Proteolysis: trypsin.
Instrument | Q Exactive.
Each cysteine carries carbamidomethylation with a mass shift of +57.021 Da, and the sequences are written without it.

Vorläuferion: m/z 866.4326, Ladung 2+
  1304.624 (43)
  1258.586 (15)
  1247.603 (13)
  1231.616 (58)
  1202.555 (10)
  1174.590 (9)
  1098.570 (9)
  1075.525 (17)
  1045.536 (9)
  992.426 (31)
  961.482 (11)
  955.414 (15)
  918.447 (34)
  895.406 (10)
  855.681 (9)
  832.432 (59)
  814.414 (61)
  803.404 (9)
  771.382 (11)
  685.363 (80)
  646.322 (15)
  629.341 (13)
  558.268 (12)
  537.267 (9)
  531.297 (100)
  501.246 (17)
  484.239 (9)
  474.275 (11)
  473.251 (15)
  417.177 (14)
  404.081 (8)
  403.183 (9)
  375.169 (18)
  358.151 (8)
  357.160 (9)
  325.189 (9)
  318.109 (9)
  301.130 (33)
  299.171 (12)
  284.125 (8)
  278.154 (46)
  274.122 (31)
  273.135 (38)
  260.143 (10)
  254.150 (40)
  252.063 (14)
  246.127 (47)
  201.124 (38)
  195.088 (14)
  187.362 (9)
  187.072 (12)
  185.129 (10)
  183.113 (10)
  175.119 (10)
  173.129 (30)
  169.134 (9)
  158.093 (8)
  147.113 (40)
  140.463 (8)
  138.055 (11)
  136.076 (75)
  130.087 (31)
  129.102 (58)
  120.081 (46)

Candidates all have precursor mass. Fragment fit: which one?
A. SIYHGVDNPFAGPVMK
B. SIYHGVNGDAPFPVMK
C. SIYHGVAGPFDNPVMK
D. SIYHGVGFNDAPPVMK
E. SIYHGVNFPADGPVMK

E

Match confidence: firm
Ions assigned: y5 (531.297); imm(Y) (136.076); y8 (814.414); y12 (1231.616); y1-H2O (129.102); y2 (278.154); imm(F) (120.081); y1 (147.113); int(GPV) (254.150); int(YH-CO) (273.135); b2 (201.124); b8 (918.447); int(YH) (301.130); y1-NH3 (130.087); a2 (173.129); b4 (501.246); y10 (1075.525); y6 (646.322); a4 (473.251); b12 (1258.586); int(HG) (195.088); b5 (558.268); int(AD) (187.072); b7 (771.382); y9 (961.482); y4 (474.275); y2-H2O (260.143); b2-H2O (183.113); y11 (1174.590); int(PADGPV) (537.267); int(YHG) (358.151); int(PAD) (284.125)